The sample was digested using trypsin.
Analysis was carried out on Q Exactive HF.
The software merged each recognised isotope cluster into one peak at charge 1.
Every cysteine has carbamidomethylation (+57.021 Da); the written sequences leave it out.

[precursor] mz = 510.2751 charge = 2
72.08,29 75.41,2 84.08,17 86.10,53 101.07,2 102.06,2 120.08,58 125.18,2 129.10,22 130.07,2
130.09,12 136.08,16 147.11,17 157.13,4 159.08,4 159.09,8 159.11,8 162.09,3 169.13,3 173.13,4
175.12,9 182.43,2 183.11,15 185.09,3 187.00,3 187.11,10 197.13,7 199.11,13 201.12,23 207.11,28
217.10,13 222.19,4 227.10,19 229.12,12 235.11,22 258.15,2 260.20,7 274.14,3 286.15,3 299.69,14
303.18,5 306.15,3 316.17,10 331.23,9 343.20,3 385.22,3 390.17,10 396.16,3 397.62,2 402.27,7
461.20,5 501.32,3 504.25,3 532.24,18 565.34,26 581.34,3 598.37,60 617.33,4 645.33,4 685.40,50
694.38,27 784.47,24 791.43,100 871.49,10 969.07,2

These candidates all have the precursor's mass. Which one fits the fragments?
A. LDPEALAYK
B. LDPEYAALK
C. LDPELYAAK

B

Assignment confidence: high
Peak identities:
  791.43 y7
  86.10 imm(L/I)
  694.38 y6
  565.34 y5
  201.12 a2
  129.10 y1-H2O
  532.24 internal PEYAA
  147.11 y1
  84.08 imm(K-NH3)
  136.08 imm(Y)
  229.12 b2
  130.09 y1-NH3
  390.17 internal PEY
  331.23 y3
  260.20 y2
  402.27 y4
  461.20 internal PEYA
  306.15 internal YAA
  102.06 imm(E)